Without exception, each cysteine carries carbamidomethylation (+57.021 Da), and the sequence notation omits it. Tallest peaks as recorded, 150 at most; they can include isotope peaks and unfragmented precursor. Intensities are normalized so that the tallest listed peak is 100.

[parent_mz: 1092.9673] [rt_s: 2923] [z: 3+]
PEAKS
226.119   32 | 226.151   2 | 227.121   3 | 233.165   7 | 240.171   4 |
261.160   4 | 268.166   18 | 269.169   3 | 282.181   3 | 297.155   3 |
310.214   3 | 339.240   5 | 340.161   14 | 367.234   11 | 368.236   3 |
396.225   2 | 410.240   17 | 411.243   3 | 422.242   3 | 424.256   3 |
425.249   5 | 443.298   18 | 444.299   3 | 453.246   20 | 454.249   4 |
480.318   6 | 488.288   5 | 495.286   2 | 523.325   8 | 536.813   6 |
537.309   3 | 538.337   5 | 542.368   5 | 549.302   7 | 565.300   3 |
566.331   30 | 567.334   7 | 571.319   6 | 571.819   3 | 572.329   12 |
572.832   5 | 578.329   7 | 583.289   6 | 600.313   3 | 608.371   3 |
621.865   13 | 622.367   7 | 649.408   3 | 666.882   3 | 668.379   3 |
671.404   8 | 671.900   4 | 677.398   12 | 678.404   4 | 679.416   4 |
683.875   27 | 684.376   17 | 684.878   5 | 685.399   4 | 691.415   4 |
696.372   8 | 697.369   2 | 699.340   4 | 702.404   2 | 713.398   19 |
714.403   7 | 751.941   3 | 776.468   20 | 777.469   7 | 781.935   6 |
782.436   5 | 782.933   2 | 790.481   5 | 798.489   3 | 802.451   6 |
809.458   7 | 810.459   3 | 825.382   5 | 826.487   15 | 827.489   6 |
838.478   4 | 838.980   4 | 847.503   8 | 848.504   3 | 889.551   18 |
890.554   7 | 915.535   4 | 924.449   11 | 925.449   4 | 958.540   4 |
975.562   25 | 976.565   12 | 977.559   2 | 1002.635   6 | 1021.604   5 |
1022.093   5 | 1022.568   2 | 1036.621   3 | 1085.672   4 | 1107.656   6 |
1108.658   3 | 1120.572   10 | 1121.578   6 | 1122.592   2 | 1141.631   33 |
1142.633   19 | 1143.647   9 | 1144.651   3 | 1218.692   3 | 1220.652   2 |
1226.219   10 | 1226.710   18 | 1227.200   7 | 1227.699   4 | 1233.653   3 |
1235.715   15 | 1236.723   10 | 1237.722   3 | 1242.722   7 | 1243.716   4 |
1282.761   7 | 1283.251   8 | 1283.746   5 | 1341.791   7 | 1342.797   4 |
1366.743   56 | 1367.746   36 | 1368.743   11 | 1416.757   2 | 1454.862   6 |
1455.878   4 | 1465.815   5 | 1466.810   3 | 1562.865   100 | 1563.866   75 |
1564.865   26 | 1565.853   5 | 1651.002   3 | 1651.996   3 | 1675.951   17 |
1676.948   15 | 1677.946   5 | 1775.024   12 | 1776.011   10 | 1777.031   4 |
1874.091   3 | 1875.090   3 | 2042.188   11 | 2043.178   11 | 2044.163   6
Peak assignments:
ion	m/z
y4	443.298
y5	542.368
y6	671.404
y7	802.451
y8	915.535
y10	1141.631
y10++	571.319
y12	1366.743
y12++	683.875
y13	1465.815
y14	1562.865
y14++	781.935
y15	1675.951
y15++	838.478
y16	1775.024
y17	1874.091
y19	2042.188
y19++	1021.604
y23++	1226.219
y24++	1282.761
b2	261.160
b5	600.313
b6	713.398
b7	826.487
b9	1036.621
b10	1107.656
b11	1235.715
b5-NH3	583.289
b6-NH3	696.372
b7-NH3	809.458
b11-NH3	1218.692
a2	233.165
a7	798.489
internal-PQ	226.119
internal-PAV	268.166
internal-PLA	282.181
internal-AQP	297.155
internal-VLP	310.214
internal-PQN	340.161
internal-PAVV	367.234
internal-QPAV	396.225
internal-PLAQ	410.240
internal-PVPQ	422.242
internal-LPQN	453.246
internal-PAVVL	480.318
internal-PQPEI	565.300
internal-PQNIL	566.331
internal-PLAQPA	578.329
internal-PEIMEV	699.340
internal-PQ iso1	227.121
internal-PAV iso1	269.169
internal-PAVV iso1	368.236
internal-PLAQ iso1	411.243
y4 iso1	444.299
internal-LPQN iso1	454.249
internal-PQNIL iso1	567.334
y10++ iso1	571.819
y12++ iso1	684.376
y12++ iso2	684.878
b6-NH3 iso1	697.369
b6 iso1	714.403
y14++ iso1	782.436
y14++ iso2	782.933
b7-NH3 iso1	810.459
b7 iso1	827.489
y15++ iso1	838.980
b10 iso1	1108.658
y10 iso1	1142.633
y23++ iso1	1226.710
b11 iso1	1236.723
b11 iso2	1237.722
y12 iso1	1367.746
y12 iso2	1368.743
y13 iso1	1466.810
y14 iso1	1563.866
y14 iso2	1564.865
y15 iso1	1676.948
y15 iso2	1677.946
y17 iso1	1875.090
y19 iso1	2043.178
Peptide matches:
1. FLPQNILPLAQPAVVLPVPQPEIMEVPKAK (confidence 0.99)
Modified residues: none
Formula: C155H254N36O39S
Intensity explained: 70%
Bond coverage: 19 of 29
Protein's organism: Homo sapiens
Observed mass: 3275.880 Da
Stretches of unproven order: F1-L2, P3-N5, P8-L9, P12-A13, P19-Q20, P21-E22, P27-K30

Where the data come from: The sample under study is from Homo sapiens. Experimental condition: material: breast milk. How were the ions fragmented? By HCD.